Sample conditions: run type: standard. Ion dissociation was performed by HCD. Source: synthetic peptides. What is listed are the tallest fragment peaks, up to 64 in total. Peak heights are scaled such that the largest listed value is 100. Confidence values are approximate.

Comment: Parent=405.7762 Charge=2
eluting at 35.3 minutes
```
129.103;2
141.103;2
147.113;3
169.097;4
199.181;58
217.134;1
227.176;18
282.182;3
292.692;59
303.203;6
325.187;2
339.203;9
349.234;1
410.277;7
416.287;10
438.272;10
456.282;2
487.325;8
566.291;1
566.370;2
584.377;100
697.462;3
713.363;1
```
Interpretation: ILPALGVK - confident
Elemental formula: C39H71N9O9 | Bonds covered: 6 of 7 | Stretches of unproven order: G6-V7
Fragment matches: 147.113 [y1] | 303.203 [y3] | 416.287 [y4] | 487.325 [y5] | 584.377 [y6] | 292.692 [y6^2] | 697.462 [y7] | 349.234 [y7^2] | 227.176 [b2] | 129.103 [y1-H2O] | 199.181 [a2] | 141.103 [internal PA-CO] | 169.097 [internal PA] | 282.182 [internal LPA] | 339.203 [internal PALG] | 438.272 [internal PALGV]